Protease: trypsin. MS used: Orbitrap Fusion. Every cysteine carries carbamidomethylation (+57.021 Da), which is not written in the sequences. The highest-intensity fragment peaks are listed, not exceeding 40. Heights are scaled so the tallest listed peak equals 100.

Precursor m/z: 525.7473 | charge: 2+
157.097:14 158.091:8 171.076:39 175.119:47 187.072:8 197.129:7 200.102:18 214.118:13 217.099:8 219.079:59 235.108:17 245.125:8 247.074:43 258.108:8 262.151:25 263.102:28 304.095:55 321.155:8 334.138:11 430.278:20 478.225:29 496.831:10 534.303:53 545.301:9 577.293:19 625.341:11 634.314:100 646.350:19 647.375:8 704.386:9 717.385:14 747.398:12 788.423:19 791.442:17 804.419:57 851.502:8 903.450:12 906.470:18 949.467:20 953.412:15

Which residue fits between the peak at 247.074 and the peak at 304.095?
The observed gap, 57.021, agrees with the residue mass of glycine (G), 57.021.

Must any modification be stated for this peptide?
Nope.

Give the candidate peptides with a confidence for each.
DMGLGVSESR
Assignment confidence: 99%
Other possibilities: none

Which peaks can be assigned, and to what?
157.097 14 int. GV
158.091 8 y1-NH3
171.076 39 ?
175.119 47 y1
187.072 8 ?
197.129 7 ?
200.102 18 ?
214.118 13 ?
217.099 8 ?
219.079 59 a2
235.108 17 ?
245.125 8 y2-NH3
247.074 43 b2
258.108 8 ?
262.151 25 y2
263.102 28 ?
304.095 55 b3
321.155 8 ?
334.138 11 ?
430.278 20 ?
478.225 29 y4
496.831 10 ?
534.303 53 ?
545.301 9 ?
577.293 19 y5
625.341 11 ?
634.314 100 y6
646.350 19 ?
647.375 8 ?
704.386 9 ?
717.385 14 ?
747.398 12 y7
788.423 19 ?
791.442 17 ?
804.419 57 y8
851.502 8 ?
903.450 12 ?
906.470 18 ?
949.467 20 ?
953.412 15 ?
Probable second peptide in the scan: AADGSIPVYR/2 at m/z 524.77, with b3 258.108, y4 534.303, y7 791.442, y8 906.470